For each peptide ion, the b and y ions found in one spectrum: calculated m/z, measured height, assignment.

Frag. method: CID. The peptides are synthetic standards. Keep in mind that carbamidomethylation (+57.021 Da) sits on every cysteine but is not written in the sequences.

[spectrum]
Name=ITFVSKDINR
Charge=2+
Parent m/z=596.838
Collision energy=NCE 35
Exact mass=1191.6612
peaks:
> 489.772 100 = y8++
> 732.400 79 = y6
> 540.296 57 = y9++
> 831.468 31 = y7
> 402.246 29 = y3
> 517.273 28 = y4
> 978.537 22 = y8
> 645.368 20 = y5
> 791.430 19 = b7
> 416.238 10 = y7++
> 362.207 7 = b3
> 461.276 7 = b4
> 366.704 6 = y6++
> 215.139 3 = b2
> 1018.557 3 = b9
> 548.308 3 = b5
> 289.162 3 = y2
> 676.403 3 = b6
> 904.514 2 = b8
> 1079.584 1 = y9
> 175.119 1 = y1
> 323.188 1 = y5++
> 509.782 1 = b9++
> 396.219 1 = b7++

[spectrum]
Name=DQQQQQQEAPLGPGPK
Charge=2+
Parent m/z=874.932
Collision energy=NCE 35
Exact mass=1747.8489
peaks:
> 665.398 100 = y7
> 865.478 88 = y9
> 736.435 47 = y8
> 1084.465 41 = b9
> 455.261 24 = y5
> 1121.595 22 = y11
> 753.389 20 = y14++
> 1013.428 18 = b8
> 993.536 17 = y10
> 1294.602 17 = b11
> 1249.654 13 = y12
> 500.210 11 = b4
> 628.269 11 = b5
> 398.240 11 = y4
> 1377.712 10 = y13
> 756.327 9 = b6
> 1351.624 8 = b12
> 372.151 8 = b3
> 817.418 7 = y15++
> 689.360 7 = y13++
> 568.345 5 = y6
> 625.330 5 = y12++
> 1505.698 2 = b14
> 1505.771 2 = y14
> 884.386 1 = b7
> 561.301 1 = y11++
> 1181.518 1 = b10
> 433.243 1 = y9++
> 497.272 1 = y10++
> 301.187 1 = y3
> 244.093 1 = b2
> 244.166 1 = y2

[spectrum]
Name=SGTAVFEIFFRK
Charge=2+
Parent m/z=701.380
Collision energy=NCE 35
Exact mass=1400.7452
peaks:
> 986.546 100 = y7
> 839.477 38 = y6
> 597.351 33 = y4
> 710.435 24 = y5
> 692.325 23 = b7
> 1085.614 20 = y8
> 578.829 17 = y9++
> 629.353 11 = y10++
> 450.282 10 = y3
> 543.311 10 = y8++
> 416.214 8 = b5
> 1255.647 7 = b11
> 317.146 7 = b4
> 493.777 6 = y7++
> 1156.651 5 = y9
> 657.864 5 = y11++
> 303.214 4 = y2
> 805.409 4 = b8
> 563.282 4 = b6
> 628.327 3 = b11++
> 246.108 3 = b3
> 952.477 2 = b9
> 1099.546 1 = b10
> 420.242 1 = y6++
> 1257.699 1 = y10

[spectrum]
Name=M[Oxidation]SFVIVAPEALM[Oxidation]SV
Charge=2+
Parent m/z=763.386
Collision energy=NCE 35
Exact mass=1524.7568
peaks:
> 833.407 100 = y8
> 693.364 70 = b6
> 932.476 17 = y9
> 594.296 12 = b5
> 1045.560 10 = y10
> 665.317 8 = y6
> 481.212 5 = b4
> 382.143 3 = b3
> 536.275 2 = y5
> 1061.534 2 = b10
> 990.496 2 = b9
> 1321.653 2 = b12
> 1291.697 2 = y12
> 465.238 2 = y4
> 1174.618 2 = b11
> 235.075 2 = b2
> 352.154 2 = y3
> 861.454 2 = b8
> 1144.628 1 = y11
> 1408.685 1 = b13
> 764.401 1 = b7

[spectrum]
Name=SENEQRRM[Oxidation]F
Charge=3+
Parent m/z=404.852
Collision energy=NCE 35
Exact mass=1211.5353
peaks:
> 498.738 100 = y7++
> 217.082 9 = b2
> 563.259 6 = y8++
> 441.716 5 = y6++
> 377.195 5 = y5++
> 372.667 2 = b6++
> 524.235 1 = b8++
> 313.122 1 = y2
> 313.166 1 = y4++
> 235.115 1 = y3++
> 331.125 1 = b3
> 166.086 1 = y1
> 460.167 1 = b4
> 450.718 1 = b7++
> 469.223 1 = y3
> 625.324 1 = y4
> 588.226 1 = b5

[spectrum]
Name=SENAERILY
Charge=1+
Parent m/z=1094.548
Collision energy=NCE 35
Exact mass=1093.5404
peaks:
> 878.473 100 = y7
> 687.306 48 = b6
> 913.474 47 = b8
> 564.350 41 = y4
> 800.390 16 = b7
> 764.430 9 = y6
> 531.205 5 = b5
> 693.393 4 = y5
> 402.162 3 = b4
> 1007.516 3 = y8
> 331.125 1 = b3
> 408.249 1 = y3

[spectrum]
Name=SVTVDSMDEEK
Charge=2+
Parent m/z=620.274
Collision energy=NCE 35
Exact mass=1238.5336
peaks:
> 853.324 100 = y7
> 1053.440 84 = y9
> 527.224 63 = y9++
> 738.297 48 = y6
> 952.393 36 = y8
> 502.251 24 = b5
> 520.225 15 = y4
> 288.155 14 = b3
> 651.265 10 = y5
> 387.224 9 = b4
> 835.350 8 = b8
> 187.108 8 = b2
> 589.283 7 = b6
> 720.323 5 = b7
> 1093.435 5 = b10
> 964.393 4 = b9
> 405.198 4 = y3
> 576.758 4 = y10++
> 276.155 3 = y2
> 476.700 1 = y8++
> 427.166 1 = y7++
> 326.136 1 = y5++
> 1152.509 1 = y10

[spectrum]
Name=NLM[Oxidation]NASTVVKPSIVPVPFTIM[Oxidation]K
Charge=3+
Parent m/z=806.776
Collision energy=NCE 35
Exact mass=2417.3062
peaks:
> 948.522 100 = y8
> 736.931 33 = y13++
> 752.401 29 = y6
> 735.903 28 = b14++
> 946.466 20 = b9
> 672.883 18 = y12++
> 786.465 17 = y14++
> 474.765 16 = y8++
> 886.523 12 = y16++
> 1470.798 12 = b14
> 560.250 11 = b5
> 1047.591 10 = y9
> 686.369 9 = b13++
> 835.999 8 = y15++
> 524.299 7 = y9++
> 847.398 6 = b8
> 1074.561 6 = b10
> 1344.760 6 = y12
> 624.357 5 = y11++
> 833.963 4 = b16++
> 1371.730 4 = b13
> 784.429 3 = b15++
> 647.282 3 = b6
> 851.470 3 = y7
> 426.238 3 = y7++
> 1152.639 3 = y21++
> 375.170 3 = b3
> 376.704 2 = y6++
> 748.329 2 = b7
> 1472.854 2 = y13
> 629.827 2 = b12++
> 1160.675 2 = y10
> 489.213 2 = b4
> 655.348 1 = y5
> 508.280 1 = y4
> 882.490 1 = b17++
> 1006.548 1 = b19++
> 294.148 1 = y2
> 586.311 1 = b11++
> 1247.707 1 = y11
> 537.784 1 = b10++
> 228.134 1 = b2
> 1063.090 1 = b20++
> 1258.646 1 = b12
> 1171.614 1 = b11
> 407.232 1 = y3
> 328.178 1 = y5++
> 1571.923 1 = y14

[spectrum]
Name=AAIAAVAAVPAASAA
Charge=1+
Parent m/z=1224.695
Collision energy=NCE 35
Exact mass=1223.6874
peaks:
> 738.451 100 = b9
> 639.382 34 = b8
> 1135.647 32 = b14
> 977.578 17 = b12
> 1064.610 17 = b13
> 568.345 9 = b7
> 497.308 6 = b6
> 906.541 4 = b11
> 487.251 4 = y6
> 1153.658 3 = y14
> 1082.620 2 = y13
> 586.320 2 = y7
> 898.499 2 = y11
> 398.240 1 = b5
> 728.394 1 = y9
> 657.357 1 = y8
> 835.504 1 = b10
> 827.462 1 = y10

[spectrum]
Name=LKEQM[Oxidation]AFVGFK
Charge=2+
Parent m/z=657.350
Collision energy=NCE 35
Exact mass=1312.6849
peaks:
> 1072.513 100 = y9
> 600.808 53 = y10++
> 351.203 35 = y3
> 943.471 31 = y8
> 963.497 28 = b8
> 597.340 24 = y5
> 242.186 22 = b2
> 450.271 20 = y4
> 668.377 19 = y6
> 815.412 18 = y7
> 371.229 16 = b3
> 1167.587 14 = b10
> 864.428 11 = b7
> 1020.518 7 = b9
> 646.323 6 = b5
> 717.360 5 = b6
> 482.252 4 = b8++
> 294.181 4 = y2
> 510.763 3 = b9++
> 499.287 2 = b4
> 472.239 2 = y8++
> 359.184 1 = b6++
> 584.297 1 = b10++
> 408.210 1 = y7++
> 299.173 1 = y5++
> 536.760 1 = y9++
> 1200.608 1 = y10

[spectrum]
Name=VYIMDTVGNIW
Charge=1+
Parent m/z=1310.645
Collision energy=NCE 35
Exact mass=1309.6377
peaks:
> 1106.555 100 = b10
> 993.471 11 = b9
> 804.389 8 = y7
> 822.407 7 = b7
> 879.428 2 = b8
> 935.429 2 = y8
> 689.362 2 = y6
> 588.314 1 = y5
> 723.338 1 = b6
> 622.291 1 = b5
> 1048.513 1 = y9
> 1211.577 1 = y10
> 507.264 1 = b4
> 376.223 1 = b3
> 489.246 1 = y4

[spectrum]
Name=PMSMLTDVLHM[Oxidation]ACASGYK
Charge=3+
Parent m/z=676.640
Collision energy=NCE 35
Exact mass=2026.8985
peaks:
> 900.410 100 = y16++
> 965.930 22 = y17++
> 734.832 17 = y13++
> 791.374 14 = y14++
> 856.894 14 = y15++
> 626.794 11 = y11++
> 563.275 7 = b10++
> 756.334 6 = y7
> 520.718 6 = y9++
> 229.101 5 = b2
> 316.133 5 = b3
> 776.332 5 = b7
> 903.370 5 = y8
> 661.305 4 = b6
> 577.260 4 = y10++
> 941.404 4 = b17++
> 1040.429 4 = y9
> 859.872 3 = b16++
> 560.257 3 = b5
> 685.297 3 = y6
> 636.793 3 = b11++
> 525.267 3 = y5
> 454.230 2 = y4
> 787.845 2 = b14++
> 684.308 2 = y12++
> 988.484 2 = b9
> 1153.513 2 = y10
> 447.173 1 = b4
> 875.400 1 = b8
> 831.361 1 = b15++
> 367.198 1 = y3
> 1125.543 1 = b10
> 452.189 1 = y8++
> 310.176 1 = y2
> 263.137 1 = y5++
> 343.152 1 = y6++
> 1252.581 1 = y11
> 1343.616 1 = b12
> 1367.608 1 = y12
> 1581.740 1 = y14
> 672.311 1 = b12++

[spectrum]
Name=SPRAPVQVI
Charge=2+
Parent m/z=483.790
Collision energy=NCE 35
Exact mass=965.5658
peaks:
> 418.243 100 = b8++
> 736.410 54 = b7
> 231.170 24 = y2
> 368.709 18 = b7++
> 608.352 7 = b6
> 835.478 7 = b8
> 359.229 6 = y3
> 440.274 4 = y8++
> 341.193 4 = b3
> 412.230 3 = b4
> 555.350 2 = y5
> 185.092 2 = b2
> 626.387 1 = y6
> 458.297 1 = y4
> 391.748 1 = y7++
> 509.283 1 = b5
> 304.679 1 = b6++
> 206.619 1 = b4++
> 782.488 1 = y7
> 255.145 1 = b5++

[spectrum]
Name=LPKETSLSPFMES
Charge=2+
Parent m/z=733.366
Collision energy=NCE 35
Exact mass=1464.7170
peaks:
> 680.844 100 = b12++
> 697.286 97 = y6
> 769.445 97 = b7
> 610.254 92 = y5
> 856.477 79 = b8
> 676.824 68 = y12++
> 656.361 35 = b6
> 616.323 28 = b11++
> 1231.639 28 = b11
> 1100.599 25 = b10
> 628.297 14 = y11++
> 569.329 13 = b5
> 550.803 10 = b10++
> 998.450 9 = y9
> 366.133 9 = y3
> 897.402 8 = y8
> 468.282 8 = b4
> 1255.588 6 = y11
> 1127.493 6 = y10
> 810.370 6 = y7
> 339.239 5 = b3
> 513.201 4 = y4
> 953.530 3 = b9
> 235.092 3 = y2
> 1352.640 3 = y12
> 477.269 2 = b9++
> 385.226 2 = b7++
> 211.144 1 = b2
> 1360.682 1 = b12